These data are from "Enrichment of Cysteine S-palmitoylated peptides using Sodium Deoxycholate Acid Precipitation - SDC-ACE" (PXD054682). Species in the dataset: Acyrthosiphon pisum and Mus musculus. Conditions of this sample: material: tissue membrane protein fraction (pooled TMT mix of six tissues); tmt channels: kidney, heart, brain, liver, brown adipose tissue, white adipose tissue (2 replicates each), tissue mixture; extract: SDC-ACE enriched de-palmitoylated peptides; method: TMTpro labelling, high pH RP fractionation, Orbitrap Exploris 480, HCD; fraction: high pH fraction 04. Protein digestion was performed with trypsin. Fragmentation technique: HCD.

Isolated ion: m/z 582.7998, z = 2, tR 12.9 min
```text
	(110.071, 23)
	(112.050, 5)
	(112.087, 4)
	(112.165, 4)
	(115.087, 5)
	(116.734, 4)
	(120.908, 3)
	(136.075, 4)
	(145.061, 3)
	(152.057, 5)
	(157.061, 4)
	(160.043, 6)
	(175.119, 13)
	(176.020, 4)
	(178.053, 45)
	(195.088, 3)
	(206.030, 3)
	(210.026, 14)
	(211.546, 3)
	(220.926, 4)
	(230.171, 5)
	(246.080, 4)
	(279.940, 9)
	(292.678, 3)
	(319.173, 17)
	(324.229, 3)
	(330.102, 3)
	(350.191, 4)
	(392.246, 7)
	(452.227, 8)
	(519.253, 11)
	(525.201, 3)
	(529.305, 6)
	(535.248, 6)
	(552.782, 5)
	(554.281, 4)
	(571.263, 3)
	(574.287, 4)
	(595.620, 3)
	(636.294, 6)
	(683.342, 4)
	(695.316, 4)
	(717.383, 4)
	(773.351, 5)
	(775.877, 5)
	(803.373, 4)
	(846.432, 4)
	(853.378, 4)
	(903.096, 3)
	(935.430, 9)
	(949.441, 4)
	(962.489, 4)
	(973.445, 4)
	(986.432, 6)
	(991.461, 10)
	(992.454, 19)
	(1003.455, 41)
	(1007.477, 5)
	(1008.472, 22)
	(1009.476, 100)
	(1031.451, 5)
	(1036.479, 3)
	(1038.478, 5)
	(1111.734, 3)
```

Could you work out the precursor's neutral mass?
The calculation (m/z − 1.00728) × 2 returns 1163.585 Da.

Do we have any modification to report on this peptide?
Yes. To be listed: a TMTpro tag on the N-terminus.

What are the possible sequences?
[TMTpro]-SHTSEGSR
Conf.: very high, 99%

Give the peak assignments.
110.07 [imm. H], 319.17 [y3], 175.12 [y1], 452.23 [b6++], 392.25 [b1], 529.31 [b2], 636.29 [y6], 535.25 [y5], 773.35 [y7], 846.43 [b5], 574.29 [prec-NH3++], 717.38 [b4], 350.19 [b4-H2O++], 112.09 [imm. R-NH3]

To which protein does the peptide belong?
Protein NDRG1 (Ndrg1, Q62433, Mus musculus), residues 354 to 361.

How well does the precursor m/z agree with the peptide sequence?
The error is -0.4 ppm relative to the theoretical m/z of 582.8001.

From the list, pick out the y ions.
y1, y3, y5, y6 and y7.

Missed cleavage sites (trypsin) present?
None were missed.